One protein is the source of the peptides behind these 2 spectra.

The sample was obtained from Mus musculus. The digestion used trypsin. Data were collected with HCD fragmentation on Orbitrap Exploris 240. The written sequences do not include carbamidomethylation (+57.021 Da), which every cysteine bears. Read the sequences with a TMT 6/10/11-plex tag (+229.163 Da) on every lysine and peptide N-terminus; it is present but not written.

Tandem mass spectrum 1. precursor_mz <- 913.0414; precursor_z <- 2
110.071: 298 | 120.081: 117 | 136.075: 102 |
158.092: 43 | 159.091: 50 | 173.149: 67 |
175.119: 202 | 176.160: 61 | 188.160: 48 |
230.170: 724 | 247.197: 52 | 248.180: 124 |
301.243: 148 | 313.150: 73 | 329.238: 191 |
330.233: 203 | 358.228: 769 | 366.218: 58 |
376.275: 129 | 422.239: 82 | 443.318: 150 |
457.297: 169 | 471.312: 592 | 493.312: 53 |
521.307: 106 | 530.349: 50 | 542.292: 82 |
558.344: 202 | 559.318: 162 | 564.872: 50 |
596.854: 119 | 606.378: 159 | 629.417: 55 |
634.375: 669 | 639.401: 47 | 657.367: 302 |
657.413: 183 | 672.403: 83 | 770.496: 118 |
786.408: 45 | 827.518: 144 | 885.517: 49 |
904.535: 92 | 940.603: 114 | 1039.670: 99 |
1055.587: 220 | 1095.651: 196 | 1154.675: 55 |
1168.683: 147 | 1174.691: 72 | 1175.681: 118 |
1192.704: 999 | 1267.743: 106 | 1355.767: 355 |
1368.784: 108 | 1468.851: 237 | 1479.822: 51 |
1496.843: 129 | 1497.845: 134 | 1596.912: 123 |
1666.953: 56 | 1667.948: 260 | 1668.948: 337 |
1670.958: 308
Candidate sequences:
1) VQTVLGLVEPSQLGR	99%
Annotation: y1-NH3 at 158.092; y1 at 175.119; tag ion at 230.170; a1 at 301.243; int. PSQ at 313.150; b1 at 329.238; b2 at 457.297; a3 at 530.349; b3 at 558.344; a4 at 629.417; y12^2 at 634.375; b4-H2O at 639.401; y6 at 657.367; b4 at 657.413; b5 at 770.496; y7 at 786.408; b6 at 827.518; p-NH3^2 at 904.535; b7 at 940.603; b8 at 1039.670; y10 at 1055.587; y12 at 1267.743; y13 at 1368.784; y14-NH3 at 1479.822; y14 at 1496.843; y14 isotope at 1497.845
Probably co-isolated: QIYPPINVLPSLSR/2 at m/z 913.54, with b2 at 471.312; y5 at 559.318; y6 at 672.403; y8 at 885.517; y10 at 1095.651; b8 at 1154.675; y11 at 1192.704; y12 at 1355.767; y13 at 1468.851

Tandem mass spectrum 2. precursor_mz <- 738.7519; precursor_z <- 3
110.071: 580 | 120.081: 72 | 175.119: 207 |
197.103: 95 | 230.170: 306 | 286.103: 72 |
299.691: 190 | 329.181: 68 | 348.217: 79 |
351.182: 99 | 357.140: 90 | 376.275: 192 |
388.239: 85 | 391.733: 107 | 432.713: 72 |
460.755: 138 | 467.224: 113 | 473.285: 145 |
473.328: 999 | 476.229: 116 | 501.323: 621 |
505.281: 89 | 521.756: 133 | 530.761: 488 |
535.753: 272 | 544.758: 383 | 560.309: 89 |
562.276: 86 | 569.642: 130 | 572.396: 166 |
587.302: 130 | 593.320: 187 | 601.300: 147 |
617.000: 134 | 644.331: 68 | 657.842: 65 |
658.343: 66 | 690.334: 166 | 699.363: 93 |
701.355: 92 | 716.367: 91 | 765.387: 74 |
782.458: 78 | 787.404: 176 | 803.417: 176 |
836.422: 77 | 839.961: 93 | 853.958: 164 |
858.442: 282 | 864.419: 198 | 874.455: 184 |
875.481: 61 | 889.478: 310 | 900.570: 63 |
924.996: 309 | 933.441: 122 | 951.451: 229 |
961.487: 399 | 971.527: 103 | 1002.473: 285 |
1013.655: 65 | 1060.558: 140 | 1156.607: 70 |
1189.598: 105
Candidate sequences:
1) YGGHGYSHILTNIVPK	99%
Annotation: imm. H at 110.071; tag ion at 230.170; int. LTN at 329.181; b5^2 at 351.182; y1 at 376.275; b6^2 at 432.713; b7-H2O^2 at 467.224; y2 at 473.328; b7^2 at 476.229; b8-H2O^2 at 535.753; b8^2 at 544.758; y3 at 572.396; b9^2 at 601.300; b4 at 644.331; b10^2 at 657.842; b10^2 isotope at 658.343; b11-H2O^2 at 699.363; b5 at 701.355; b12^2 at 765.387; a6 at 836.422; b6 at 864.419; y6 at 900.570; b7-H2O at 933.441; b7 at 951.451; y7 at 1013.655
Probably co-isolated: ASLPPSSSAEVSAIQCNIR/3 at m/z 739.39, with y1 at 175.119; b2 at 388.239; b3 at 501.323; y4 at 562.276; y5 at 690.334; b6 at 782.458; y6 at 803.417; y7 at 874.455; y8 at 961.487; y9 at 1060.558; b10 at 1156.607; y10 at 1189.598

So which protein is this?
N-acetyltaurine hydrolase (Pter, Q60866).

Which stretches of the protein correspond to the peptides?
VQTVLGLVEPSQLGR (8-22), YGGHGYSHILTNIVPK (308-323).

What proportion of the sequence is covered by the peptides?
Together they cover 31 out of 349 residues (9%).